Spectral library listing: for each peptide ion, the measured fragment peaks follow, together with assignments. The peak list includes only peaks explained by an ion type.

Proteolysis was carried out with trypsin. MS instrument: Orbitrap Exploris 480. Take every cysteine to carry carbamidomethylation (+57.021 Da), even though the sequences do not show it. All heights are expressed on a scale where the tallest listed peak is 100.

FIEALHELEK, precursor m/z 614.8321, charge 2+
110.0712 9 imm. H
120.0806 65 imm. F
129.1022 16 y1-H2O
130.0861 7 y1-NH3
147.1127 11 y1
201.0871 6 internal-EA
215.1391 6 internal-IE-CO
233.1650 77 a2
243.1341 8 internal-IE
261.1601 20 b2
371.2286 7 y3-H2O
380.1932 6 internal-LHE
390.2019 7 b3
451.2300 13 internal-EALH
509.2353 5 internal-HELE
518.2816 11 y4
655.3409 30 y5
768.4247 18 y6
839.4617 33 y7
950.4939 35 y8-H2O
968.5043 100 y8
1081.5909 18 y9
ID confidence: 0.99

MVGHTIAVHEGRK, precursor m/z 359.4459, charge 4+
110.0712 74 imm. H
129.1022 15 y1-H2O
147.1127 6 y1
167.0927 10 internal-GH-CO
187.1441 45 internal-TI-CO
195.0876 20 internal-GH
203.1214 17 a2
215.1392 10 internal-TI
286.1764 6 internal-TIA
294.1570 6 internal-VGH
489.2778 51 y4
626.3361 100 y5
725.4041 24 y6
796.4416 62 y7
909.5266 27 y8
992.5640 6 y9-H2O
1010.5720 56 y9
1129.6306 26 y10-H2O
1147.6339 53 y10
1186.6401 62 y11-H2O
1204.6525 69 y11
1303.7207 16 y12
ID confidence: 0.99

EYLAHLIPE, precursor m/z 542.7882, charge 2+
110.0712 12 imm. H
136.0757 10 imm. Y
148.0603 3 y1
209.1037 3 internal-AH
227.1029 3 y2-H2O
245.1135 100 y2
251.1507 4 internal-HL
265.1188 9 a2
293.1135 3 b2
322.1875 11 internal-LAH
364.2343 3 internal-HLI
406.1981 3 b3
435.2716 10 internal-LAHL
586.2979 10 a5
596.2823 38 b5-H2O
614.2930 27 b5
699.3815 14 a6
709.3664 26 b6-H2O
727.3771 37 b6
812.4666 4 a7
822.4517 10 b7-H2O
840.4614 9 b7
ID confidence: 0.99